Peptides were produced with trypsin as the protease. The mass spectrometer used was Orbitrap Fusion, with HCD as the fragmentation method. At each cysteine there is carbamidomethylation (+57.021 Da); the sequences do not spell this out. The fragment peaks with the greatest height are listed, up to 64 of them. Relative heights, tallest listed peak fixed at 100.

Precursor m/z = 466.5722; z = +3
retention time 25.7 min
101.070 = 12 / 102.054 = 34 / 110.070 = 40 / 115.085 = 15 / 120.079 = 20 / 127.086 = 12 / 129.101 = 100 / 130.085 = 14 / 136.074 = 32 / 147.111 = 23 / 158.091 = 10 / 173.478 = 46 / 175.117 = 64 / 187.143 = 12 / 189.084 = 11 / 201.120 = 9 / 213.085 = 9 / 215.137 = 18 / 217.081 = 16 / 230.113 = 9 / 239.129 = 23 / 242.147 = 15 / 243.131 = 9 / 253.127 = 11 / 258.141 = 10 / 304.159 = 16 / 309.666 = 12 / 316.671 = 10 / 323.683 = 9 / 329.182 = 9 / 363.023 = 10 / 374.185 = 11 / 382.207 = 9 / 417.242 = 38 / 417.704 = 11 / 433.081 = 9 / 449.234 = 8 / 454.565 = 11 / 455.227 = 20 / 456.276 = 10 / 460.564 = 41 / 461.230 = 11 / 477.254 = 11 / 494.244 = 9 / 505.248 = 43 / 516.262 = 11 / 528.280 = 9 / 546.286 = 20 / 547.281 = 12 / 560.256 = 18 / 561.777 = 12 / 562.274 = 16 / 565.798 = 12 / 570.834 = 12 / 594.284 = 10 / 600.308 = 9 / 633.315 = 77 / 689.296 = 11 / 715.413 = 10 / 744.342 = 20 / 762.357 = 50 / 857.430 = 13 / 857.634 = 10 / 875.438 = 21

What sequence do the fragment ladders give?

Precursor (3+) at m/z 466.5722: neutral mass 1396.695 Da.

y ions read from the C-terminal end; the starting point is water plus a proton (19.018):
y1 175.117: +156.099 = R
y2 304.159: +129.042 = E
y3 417.242: +113.083 = L/I
y4 546.286: +129.044 = E
y5 633.315: +87.029 = S
y6 762.357: +129.042 = E
y7 875.438: +113.081 = L/I
From the last y ion to the intact peptide (MH+): 522.26 = a gap that this step does not resolve

Sequence with mass gaps: <522.26>LESELER. Leu and Ile weigh the same, so both are written L.

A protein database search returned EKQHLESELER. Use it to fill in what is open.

EKQH weighs 522.255, for the gap of 522.26.
The whole peptide comes to 1396.695 Da, against 1396.695 measured.

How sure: 0.99
Identified fragments: y_1 (175.117); y_2 (304.159); y_3 (417.242); y_4 (546.286); y_5 (633.315); y_6 (762.357); y_7 (875.438); b_2 (258.141); y_1-NH3 (158.091); y_6-H2O (744.342); y_7-H2O (857.430); y_9-H2O++ (561.777); b_4-H2O (505.248); b_4-H2O++ (253.127); b_5-H2O++ (309.666); b_6-H2O++ (374.185); b_7-H2O++ (417.704); a_1 (102.054); precursor-H2O+++ (460.564); ES-CO internal (189.084); LE-CO internal (215.137); ES internal (217.081); LE internal (243.131); imm. Q (101.070); imm. H (110.070); y_9-H2O++ iso1 (562.274)